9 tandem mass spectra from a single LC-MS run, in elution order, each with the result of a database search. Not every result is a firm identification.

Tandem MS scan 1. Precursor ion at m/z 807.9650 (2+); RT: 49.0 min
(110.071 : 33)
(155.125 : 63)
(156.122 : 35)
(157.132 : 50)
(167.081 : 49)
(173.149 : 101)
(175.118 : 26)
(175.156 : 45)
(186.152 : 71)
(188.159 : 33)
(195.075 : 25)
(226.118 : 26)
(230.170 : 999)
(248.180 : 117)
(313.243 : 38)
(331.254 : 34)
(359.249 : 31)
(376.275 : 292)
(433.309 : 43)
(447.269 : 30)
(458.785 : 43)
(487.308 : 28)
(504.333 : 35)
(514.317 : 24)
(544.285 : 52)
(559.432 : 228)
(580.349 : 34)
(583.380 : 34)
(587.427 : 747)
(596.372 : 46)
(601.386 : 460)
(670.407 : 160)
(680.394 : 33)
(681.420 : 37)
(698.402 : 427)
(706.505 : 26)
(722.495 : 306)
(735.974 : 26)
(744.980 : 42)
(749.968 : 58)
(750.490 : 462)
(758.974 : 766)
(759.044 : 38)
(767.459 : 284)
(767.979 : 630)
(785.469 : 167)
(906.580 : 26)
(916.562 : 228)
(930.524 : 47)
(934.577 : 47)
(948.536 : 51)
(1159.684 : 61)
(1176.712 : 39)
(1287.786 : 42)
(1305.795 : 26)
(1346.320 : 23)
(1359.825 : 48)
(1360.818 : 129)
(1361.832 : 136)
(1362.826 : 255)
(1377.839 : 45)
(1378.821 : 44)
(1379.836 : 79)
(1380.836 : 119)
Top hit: (tmt)-K(tmt)YPS(ph)PQK(tmt)
Confidence: very strong
Bond coverage: 5 of 6
Order taken from the database: P3-S4
Assigned peaks: 226.12 (internal PQ) | 230.17 (intact tag) | 359.25 (y1-NH3) | 376.28 (y1) | 458.79 (b4-H3PO4++) | 487.31 (y2-NH3) | 504.33 (y2) | 559.43 (a1) | 583.38 (y3-H2O) | 587.43 (b1) | 601.39 (y3) | 670.41 (y4-H3PO4) | 722.50 (a2) | 750.49 (b2) | 758.97 (p-H3PO4++) | 767.46 (y5-H3PO4) | 916.56 (b4-H3PO4) | 930.52 (y6-H3PO4)

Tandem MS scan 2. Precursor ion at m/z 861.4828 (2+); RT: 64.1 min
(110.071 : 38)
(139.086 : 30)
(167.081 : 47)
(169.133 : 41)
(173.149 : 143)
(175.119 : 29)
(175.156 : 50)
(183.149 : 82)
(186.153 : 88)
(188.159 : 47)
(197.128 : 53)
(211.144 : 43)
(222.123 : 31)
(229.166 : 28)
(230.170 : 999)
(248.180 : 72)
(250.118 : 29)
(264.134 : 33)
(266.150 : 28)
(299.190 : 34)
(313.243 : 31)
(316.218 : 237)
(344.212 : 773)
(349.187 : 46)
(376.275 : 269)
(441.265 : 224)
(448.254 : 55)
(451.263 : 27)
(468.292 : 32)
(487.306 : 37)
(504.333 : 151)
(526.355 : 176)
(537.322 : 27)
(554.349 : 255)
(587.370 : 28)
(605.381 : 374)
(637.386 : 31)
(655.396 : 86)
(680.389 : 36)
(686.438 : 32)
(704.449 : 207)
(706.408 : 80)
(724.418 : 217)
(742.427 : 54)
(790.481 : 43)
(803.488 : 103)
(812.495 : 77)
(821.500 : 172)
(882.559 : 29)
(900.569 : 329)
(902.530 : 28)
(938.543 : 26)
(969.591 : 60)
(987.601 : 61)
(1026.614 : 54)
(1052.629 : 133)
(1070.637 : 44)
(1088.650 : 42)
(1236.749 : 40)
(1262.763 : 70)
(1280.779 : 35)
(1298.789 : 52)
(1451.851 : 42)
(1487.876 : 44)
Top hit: (tmt)-NPITS(ph)PVVTQK(tmt)
Confidence: strong
Bond coverage: 9 of 10
Order taken from the database: P6-V7
Assigned peaks: 169.13 (internal PV-CO) | 183.15 (internal PI-CO) | 197.13 (internal PV) | 211.14 (internal PI) | 230.17 (intact tag) | 316.22 (a1) | 344.21 (b1) | 376.28 (y1) | 441.27 (b2) | 487.31 (y2-NH3) | 504.33 (y2) | 526.36 (a3) | 537.32 (b3-NH3) | 554.35 (b3) | 587.37 (y3-H2O) | 605.38 (y3) | 637.39 (b4-H2O) | 655.40 (b4) | 686.44 (y4-H2O) | 704.45 (y4) | 724.42 (b5-H3PO4) | 812.50 (p-H3PO4++) | 882.56 (y6-H2O) | 900.57 (y6) | 969.59 (y7-H3PO4) | 1070.64 (y8-H3PO4) | 1280.78 (y10-H3PO4)

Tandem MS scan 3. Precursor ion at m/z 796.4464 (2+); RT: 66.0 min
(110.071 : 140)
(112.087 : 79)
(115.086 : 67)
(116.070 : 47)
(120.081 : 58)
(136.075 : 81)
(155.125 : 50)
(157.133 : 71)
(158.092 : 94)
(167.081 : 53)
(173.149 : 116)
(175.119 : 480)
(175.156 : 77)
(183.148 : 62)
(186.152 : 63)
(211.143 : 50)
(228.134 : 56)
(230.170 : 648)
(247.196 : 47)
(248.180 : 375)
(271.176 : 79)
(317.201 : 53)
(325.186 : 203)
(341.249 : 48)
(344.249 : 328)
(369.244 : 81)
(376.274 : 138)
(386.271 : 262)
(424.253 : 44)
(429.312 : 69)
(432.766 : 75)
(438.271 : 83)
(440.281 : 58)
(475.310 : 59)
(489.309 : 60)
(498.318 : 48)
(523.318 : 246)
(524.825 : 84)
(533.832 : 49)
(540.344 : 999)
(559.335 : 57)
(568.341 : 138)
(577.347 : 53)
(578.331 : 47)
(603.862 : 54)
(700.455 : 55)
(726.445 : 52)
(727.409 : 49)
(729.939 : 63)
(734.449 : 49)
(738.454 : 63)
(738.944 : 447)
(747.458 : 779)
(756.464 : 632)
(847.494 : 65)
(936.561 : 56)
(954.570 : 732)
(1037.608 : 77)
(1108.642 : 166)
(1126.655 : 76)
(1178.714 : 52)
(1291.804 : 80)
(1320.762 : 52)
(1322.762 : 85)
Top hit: (tmt)-RAT(ph)PINLASAIR
Confidence: very strong
Bond coverage: 3 of 11
Order taken from the database: A2-T3, P4-I11
Assigned peaks: 112.09 (imm. R-NH3) | 158.09 (y1-NH3) | 175.12 (y1) | 183.15 (internal PI-CO) | 211.14 (internal PI) | 228.13 (internal IN) | 230.17 (intact tag) | 271.18 (y2-NH3) | 325.19 (internal PIN) | 386.27 (b1) | 429.31 (a2) | 432.77 (b6-H3PO4++) | 438.27 (internal PINL) | 440.28 (b2-NH3) | 489.31 (b7-H3PO4++) | 524.83 (b8-H3PO4++) | 540.34 (b3-H3PO4) | 568.34 (b9-H3PO4++) | 603.86 (b10-H3PO4++) | 727.41 (y7-NH3) | 747.46 (p-H3PO4++) | 936.56 (y9-H2O) | 954.57 (y9) | 1037.61 (y10-H3PO4) | 1108.64 (y11-H3PO4)

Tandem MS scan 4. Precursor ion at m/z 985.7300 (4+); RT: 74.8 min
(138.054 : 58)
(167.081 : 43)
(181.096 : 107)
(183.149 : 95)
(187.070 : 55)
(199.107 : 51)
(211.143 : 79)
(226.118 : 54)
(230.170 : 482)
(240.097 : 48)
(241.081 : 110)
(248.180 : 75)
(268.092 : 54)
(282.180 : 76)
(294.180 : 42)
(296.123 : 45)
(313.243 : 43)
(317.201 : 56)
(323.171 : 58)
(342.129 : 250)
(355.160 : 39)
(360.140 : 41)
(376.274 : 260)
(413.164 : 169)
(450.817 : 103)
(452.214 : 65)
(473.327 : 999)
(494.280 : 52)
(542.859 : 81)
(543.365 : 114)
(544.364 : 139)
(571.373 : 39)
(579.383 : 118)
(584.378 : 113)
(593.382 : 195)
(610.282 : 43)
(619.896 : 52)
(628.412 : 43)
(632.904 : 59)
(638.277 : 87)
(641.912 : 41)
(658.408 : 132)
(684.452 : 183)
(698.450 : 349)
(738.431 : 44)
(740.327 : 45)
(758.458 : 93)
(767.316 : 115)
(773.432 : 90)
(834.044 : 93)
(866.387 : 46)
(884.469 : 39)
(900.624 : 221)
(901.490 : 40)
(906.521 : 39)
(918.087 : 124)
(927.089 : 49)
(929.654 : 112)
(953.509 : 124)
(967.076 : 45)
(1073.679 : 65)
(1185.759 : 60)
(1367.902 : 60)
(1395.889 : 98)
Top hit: (tmt)-SILK(tmt)PSTPIPPQEGEEVGES(ph)S(ph)EEQDNAPK(tmt)
Confidence: strong
Bond coverage: 13 of 28
Order taken from the database: P5-S6, P10-E23
Assigned peaks: 181.10 (internal TP-H2O) | 183.15 (internal PI-CO) | 187.07 (internal EG) | 199.11 (internal TP) | 211.14 (internal PI) | 226.12 (internal PQ) | 230.17 (intact tag) | 317.20 (b1) | 323.17 (internal PPQ) | 355.16 (internal PQE) | 376.27 (y1) | 450.82 (b4++) | 452.21 (internal PPQE) | 473.33 (y2) | 542.86 (b6++) | 543.37 (b3) | 544.36 (y3) | 584.38 (b7-H2O++) | 593.38 (b7++) | 632.90 (b8-H2O++) | 638.28 (internal PPQEGE) | 641.91 (b8++) | 658.41 (y4) | 698.45 (b9++) | 773.43 (y5) | 884.47 (y6-NH3) | 900.62 (b4) | 901.49 (y6) | 1185.76 (b7) | 1367.90 (a9) | 1395.89 (b9)

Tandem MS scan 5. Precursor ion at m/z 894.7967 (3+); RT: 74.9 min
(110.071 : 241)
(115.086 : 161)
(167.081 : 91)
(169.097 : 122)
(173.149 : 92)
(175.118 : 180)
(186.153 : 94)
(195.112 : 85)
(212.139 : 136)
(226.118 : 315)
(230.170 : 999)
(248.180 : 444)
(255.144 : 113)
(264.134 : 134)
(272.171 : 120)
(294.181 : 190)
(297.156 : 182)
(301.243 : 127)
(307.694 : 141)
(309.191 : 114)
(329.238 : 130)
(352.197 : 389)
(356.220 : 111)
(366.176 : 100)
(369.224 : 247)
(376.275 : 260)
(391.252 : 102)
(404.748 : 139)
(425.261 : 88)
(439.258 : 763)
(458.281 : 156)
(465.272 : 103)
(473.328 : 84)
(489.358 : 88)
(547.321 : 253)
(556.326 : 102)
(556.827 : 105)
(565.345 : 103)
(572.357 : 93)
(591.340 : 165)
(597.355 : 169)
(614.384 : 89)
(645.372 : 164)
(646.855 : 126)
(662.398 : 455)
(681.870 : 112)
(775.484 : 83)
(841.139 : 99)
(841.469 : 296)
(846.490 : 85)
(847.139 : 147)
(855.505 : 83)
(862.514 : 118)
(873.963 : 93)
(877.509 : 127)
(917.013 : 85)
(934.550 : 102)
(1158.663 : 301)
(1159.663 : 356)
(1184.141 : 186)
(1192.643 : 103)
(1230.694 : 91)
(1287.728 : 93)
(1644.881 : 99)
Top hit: (tmt)-VERPPS(ph)PFSM(ox)APQASLPPVPPR
Confidence: very strong
Bond coverage: 13 of 21
Order taken from the database: S6-A11, P12-A14, P18-V19
Assigned peaks: 175.12 (y1) | 230.17 (intact tag) | 255.14 (y2-NH3) | 272.17 (y2) | 294.18 (internal PPV) | 297.16 (internal APQ) | 301.24 (a1) | 307.69 (b3++) | 329.24 (b1) | 352.20 (y3-NH3) | 356.22 (b4++) | 369.22 (y3) | 404.75 (b5++) | 439.26 (b6-H3PO4++) | 458.28 (b2) | 565.35 (y5) | 597.36 (b3-NH3) | 614.38 (b3) | 645.37 (y6-NH3) | 662.40 (y6) | 775.48 (y7) | 862.51 (y8) | 877.51 (b6-H3PO4) | 1158.66 (y11) | 1159.66 (y11 iso1)

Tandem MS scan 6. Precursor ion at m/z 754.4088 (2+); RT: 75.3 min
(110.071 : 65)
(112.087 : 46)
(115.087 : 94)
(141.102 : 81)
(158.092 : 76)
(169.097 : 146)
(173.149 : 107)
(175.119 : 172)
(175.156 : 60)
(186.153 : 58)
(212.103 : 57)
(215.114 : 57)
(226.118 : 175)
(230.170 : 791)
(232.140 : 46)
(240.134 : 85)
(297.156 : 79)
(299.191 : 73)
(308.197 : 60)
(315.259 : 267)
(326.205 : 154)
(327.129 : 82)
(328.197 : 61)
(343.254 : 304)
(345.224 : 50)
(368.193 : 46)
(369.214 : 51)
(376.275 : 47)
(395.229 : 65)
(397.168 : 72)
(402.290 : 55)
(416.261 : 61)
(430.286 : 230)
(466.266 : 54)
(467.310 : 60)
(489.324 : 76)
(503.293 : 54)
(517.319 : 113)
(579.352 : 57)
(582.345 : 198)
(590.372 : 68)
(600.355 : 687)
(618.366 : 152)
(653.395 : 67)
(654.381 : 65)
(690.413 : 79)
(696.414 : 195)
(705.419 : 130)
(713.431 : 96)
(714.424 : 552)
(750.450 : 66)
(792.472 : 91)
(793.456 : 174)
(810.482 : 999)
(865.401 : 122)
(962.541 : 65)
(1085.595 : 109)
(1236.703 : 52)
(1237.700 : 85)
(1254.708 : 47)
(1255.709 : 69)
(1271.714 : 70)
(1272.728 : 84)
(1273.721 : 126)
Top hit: (tmt)-LSST(ph)PPLSALGR
Confidence: strong
Bond coverage: 10 of 11
Order taken from the database: P6-L7
Assigned peaks: 112.09 (imm. R-NH3) | 158.09 (y1-NH3) | 175.12 (y1) | 215.11 (y2-NH3) | 230.17 (intact tag) | 232.14 (y2) | 308.20 (internal PPL) | 315.26 (a1) | 328.20 (y3-NH3) | 343.25 (b1) | 345.22 (y3) | 369.21 (internal PLSA) | 395.23 (internal PPLS) | 402.29 (a2) | 416.26 (y4) | 430.29 (b2) | 466.27 (internal PPLSA) | 489.32 (a3) | 503.29 (y5) | 517.32 (b3) | 579.35 (internal PPLSAL) | 600.36 (b4-H3PO4) | 705.42 (p-H3PO4++) | 713.43 (y7) | 792.47 (y8-H2O) | 793.46 (y8-NH3) | 810.48 (y8)

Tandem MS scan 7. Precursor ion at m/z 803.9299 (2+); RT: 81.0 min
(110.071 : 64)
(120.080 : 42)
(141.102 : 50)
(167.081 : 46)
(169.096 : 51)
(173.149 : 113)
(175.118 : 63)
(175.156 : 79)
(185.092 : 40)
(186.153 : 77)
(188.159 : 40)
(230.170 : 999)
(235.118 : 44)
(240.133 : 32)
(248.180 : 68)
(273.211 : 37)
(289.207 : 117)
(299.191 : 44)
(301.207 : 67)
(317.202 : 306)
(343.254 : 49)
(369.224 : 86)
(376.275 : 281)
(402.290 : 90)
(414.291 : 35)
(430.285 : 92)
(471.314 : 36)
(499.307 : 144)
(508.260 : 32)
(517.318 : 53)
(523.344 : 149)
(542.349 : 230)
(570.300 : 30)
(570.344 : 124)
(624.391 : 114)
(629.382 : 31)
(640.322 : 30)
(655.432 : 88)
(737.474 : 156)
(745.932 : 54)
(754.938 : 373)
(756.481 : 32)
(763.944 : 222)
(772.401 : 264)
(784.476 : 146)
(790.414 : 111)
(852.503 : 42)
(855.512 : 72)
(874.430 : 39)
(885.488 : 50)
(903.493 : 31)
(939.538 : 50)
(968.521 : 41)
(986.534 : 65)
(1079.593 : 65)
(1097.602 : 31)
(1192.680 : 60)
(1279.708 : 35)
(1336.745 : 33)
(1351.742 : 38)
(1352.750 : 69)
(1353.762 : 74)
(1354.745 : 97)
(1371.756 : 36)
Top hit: (tmt)-SIS(ph)ASDLTFK(tmt)
Confidence: moderate
Could also be: (tmt)-SISAS(ph)DLTFK(tmt) (very weak)
Same sequence; the site is what is uncertain.
Assigned peaks (best match): 120.08 (imm. F) | 230.17 (intact tag) | 289.21 (a1) | 317.20 (b1) | 376.28 (y1) | 402.29 (a2) | 430.29 (b2) | 499.31 (b3-H3PO4) | 523.34 (y2) | 570.34 (b4-H3PO4) | 624.39 (y3) | 737.47 (y4) | 754.94 (p-H3PO4++) | 772.40 (b6-H3PO4) | 852.50 (y5) | 885.49 (b7-H3PO4) | 939.54 (y6) | 986.53 (b8-H3PO4) | 1079.59 (y8-H3PO4) | 1192.68 (y9-H3PO4)

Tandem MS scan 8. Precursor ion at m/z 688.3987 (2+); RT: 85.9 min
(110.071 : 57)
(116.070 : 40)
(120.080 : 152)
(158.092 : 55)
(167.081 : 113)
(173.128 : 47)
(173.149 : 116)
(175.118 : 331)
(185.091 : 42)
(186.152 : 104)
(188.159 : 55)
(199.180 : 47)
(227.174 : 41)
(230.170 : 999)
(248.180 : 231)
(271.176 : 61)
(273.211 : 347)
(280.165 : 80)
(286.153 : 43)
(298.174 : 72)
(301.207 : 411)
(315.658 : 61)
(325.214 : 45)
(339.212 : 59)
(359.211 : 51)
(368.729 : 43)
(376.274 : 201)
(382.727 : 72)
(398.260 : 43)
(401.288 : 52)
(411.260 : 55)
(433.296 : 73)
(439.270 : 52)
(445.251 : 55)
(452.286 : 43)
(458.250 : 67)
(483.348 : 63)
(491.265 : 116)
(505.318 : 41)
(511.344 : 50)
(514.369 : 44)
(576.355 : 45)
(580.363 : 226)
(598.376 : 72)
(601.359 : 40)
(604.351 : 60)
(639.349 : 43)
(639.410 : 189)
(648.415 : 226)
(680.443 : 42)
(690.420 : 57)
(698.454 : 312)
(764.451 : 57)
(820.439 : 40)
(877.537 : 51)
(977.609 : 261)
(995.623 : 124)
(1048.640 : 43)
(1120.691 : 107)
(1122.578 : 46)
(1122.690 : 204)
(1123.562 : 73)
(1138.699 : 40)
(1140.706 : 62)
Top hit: (tmt)-APLS(ph)PSLLIR
Confidence: strong
Bond coverage: 7 of 9
Order taken from the database: P5-S6
Assigned peaks: 158.09 (y1-NH3) | 175.12 (y1) | 230.17 (intact tag) | 271.18 (y2-NH3) | 273.21 (a1) | 280.17 (internal PSL-H2O) | 298.17 (internal PSL) | 301.21 (b1) | 398.26 (b2) | 401.29 (y3) | 411.26 (internal PSLL) | 483.35 (a3) | 511.34 (b3) | 514.37 (y4) | 580.36 (b4-H3PO4) | 639.41 (p-H3PO4++) | 680.44 (y6-H2O) | 698.45 (y6) | 764.45 (b6-H3PO4) | 877.54 (b7-H3PO4) | 977.61 (y9-H3PO4)

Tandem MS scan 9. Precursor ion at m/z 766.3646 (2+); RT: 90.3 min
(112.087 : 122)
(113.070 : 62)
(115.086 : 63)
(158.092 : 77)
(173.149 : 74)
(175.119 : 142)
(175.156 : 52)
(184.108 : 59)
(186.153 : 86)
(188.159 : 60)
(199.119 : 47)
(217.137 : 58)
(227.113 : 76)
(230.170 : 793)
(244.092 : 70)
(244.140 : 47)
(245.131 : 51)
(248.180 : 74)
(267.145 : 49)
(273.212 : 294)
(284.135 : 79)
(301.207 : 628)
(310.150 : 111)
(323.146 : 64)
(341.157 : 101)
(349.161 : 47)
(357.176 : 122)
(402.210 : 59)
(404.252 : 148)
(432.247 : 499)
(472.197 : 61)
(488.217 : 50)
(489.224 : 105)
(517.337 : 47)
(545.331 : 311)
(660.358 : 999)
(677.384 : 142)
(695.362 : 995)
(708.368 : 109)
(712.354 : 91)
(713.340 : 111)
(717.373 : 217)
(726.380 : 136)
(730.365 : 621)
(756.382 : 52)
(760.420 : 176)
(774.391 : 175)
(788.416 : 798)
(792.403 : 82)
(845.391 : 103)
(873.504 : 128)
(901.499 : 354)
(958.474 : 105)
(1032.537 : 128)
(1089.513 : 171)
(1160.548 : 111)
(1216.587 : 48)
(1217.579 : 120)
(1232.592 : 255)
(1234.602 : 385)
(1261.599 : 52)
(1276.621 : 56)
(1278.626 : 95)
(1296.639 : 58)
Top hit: (tmt)-AMLDQLMGTS(ph)R
Confidence: strong
Could also be: (tmt)-AMLDQLMGT(ph)SR (very weak)
Same sequence; the site is what is uncertain.
Bond coverage: 8 of 10
Order taken from the database: G8-S10
Assigned peaks (best match): 112.09 (imm. R-NH3) | 158.09 (y1-NH3) | 175.12 (y1) | 217.14 (internal ML-CO) | 230.17 (intact tag) | 244.09 (internal DQ) | 244.14 (y2-H3PO4) | 245.13 (internal ML) | 273.21 (a1) | 301.21 (b1) | 357.18 (internal LDQ) | 402.21 (y4-H3PO4) | 404.25 (a2) | 432.25 (b2) | 488.22 (internal MLDQ) | 517.34 (a3) | 545.33 (b3) | 660.36 (b4) | 717.37 (p-H3PO4++) | 760.42 (a5) | 774.39 (y7-H3PO4) | 788.42 (b5) | 873.50 (a6) | 901.50 (b6) | 1032.54 (b7)

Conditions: The material is from Homo sapiens. Sample conditions: strain: HuCCT1; material: biliary tract cancer cells; extract: IMAC phosphopeptide enrichment. Protein digestion was performed with trypsin. The instrument was Q Exactive.